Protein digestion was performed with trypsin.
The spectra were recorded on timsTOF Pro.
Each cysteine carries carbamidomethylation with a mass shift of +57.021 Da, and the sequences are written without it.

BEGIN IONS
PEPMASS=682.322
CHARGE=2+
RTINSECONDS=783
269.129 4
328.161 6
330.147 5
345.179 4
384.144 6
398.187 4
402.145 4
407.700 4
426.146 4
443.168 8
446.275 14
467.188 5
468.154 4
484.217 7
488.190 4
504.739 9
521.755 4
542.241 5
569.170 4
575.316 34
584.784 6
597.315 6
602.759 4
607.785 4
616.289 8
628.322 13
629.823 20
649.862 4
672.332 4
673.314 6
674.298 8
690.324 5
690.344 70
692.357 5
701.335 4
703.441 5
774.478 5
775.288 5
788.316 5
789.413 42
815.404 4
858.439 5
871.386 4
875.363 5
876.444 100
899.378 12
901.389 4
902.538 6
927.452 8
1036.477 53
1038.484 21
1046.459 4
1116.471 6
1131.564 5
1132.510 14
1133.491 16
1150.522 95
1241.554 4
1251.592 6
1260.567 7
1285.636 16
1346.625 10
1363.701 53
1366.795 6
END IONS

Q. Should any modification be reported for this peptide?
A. No reportable modification.

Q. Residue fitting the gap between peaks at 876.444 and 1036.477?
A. The spacing comes out at 160.033. That corresponds to cysteine (C) with carbamidomethylation, residue mass 160.031.

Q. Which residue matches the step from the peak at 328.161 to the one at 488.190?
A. Measured gap 160.029 versus residue mass 160.031: a match to cysteine (C) with carbamidomethylation.

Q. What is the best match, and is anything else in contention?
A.
* NVNCSVDESIAR	99%

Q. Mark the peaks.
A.
| m/z | ion |
|---|---|
| 876.444 | y8 |
| 1150.522 | y10 |
| 690.344 | y6 |
| 1036.477 | y9 |
| 789.413 | y7 |
| 575.316 | y5 |
| 1133.491 | y10-NH3 |
| 446.275 | y4 |
| 1132.510 | y10-H2O |
| 616.289 | y11-H2O 2+ |
| 674.298 | b6 |
| 673.314 | p-H2O 2+ |
| 328.161 | b3 |
| 858.439 | y8-H2O |
| 488.190 | b4 |
| 672.332 | y6-H2O |

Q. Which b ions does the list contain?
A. b3, b4 and b6.

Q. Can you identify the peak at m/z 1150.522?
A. m/z 1150.522 = y10; the last 10 residues (NCSVDESIAR), charge 1+.

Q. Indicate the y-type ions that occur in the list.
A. y4, y5, y6, y7, y8, y9 and y10.